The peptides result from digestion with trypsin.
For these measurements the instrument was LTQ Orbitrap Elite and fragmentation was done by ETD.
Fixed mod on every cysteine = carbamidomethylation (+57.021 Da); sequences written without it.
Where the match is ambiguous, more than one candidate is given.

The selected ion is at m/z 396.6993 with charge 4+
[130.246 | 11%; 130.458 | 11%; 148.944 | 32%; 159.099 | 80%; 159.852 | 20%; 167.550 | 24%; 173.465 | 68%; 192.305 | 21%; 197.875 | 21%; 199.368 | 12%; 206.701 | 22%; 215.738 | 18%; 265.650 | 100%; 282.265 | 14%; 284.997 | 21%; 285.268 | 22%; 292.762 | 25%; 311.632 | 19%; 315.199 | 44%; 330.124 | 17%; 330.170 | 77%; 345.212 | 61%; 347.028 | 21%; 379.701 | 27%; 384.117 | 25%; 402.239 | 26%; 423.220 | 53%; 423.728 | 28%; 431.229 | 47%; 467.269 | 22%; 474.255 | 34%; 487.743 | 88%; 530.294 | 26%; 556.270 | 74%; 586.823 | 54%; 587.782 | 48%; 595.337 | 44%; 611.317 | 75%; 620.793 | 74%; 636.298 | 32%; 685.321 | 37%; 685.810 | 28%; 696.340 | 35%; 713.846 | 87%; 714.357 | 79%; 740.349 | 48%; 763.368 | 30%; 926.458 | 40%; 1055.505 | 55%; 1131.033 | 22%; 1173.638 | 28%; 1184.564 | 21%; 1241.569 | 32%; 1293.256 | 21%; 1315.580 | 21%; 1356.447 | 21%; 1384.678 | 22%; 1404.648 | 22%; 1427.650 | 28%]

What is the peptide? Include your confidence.
VVEEHESVEQSRR
Conf.: secure
Runners-up: none found

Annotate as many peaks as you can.
159.099 is z1, 265.650 is z4(2+), 315.199 is z2, 330.170 is z5(2+), 345.212 is c3, 379.701 is z6(2+), 402.239 is z3, 423.220 is z7(2+), 474.255 is c4, 487.743 is z8(2+), 530.294 is z4, 556.270 is z9(2+), 611.317 is c5, 620.793 is z10(2+), 685.321 is z11(2+), 713.846 is c12(2+), 740.349 is c6, 926.458 is c8, 1055.505 is c9

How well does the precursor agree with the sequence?
Computed m/z 396.6998, giving -1.2 ppm error.

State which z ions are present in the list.
z1, z2, z3, z4, z5, z6, z7, z8, z9, z10 and z11.

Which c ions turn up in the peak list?
c3, c4, c5, c6, c8, c9 and c12.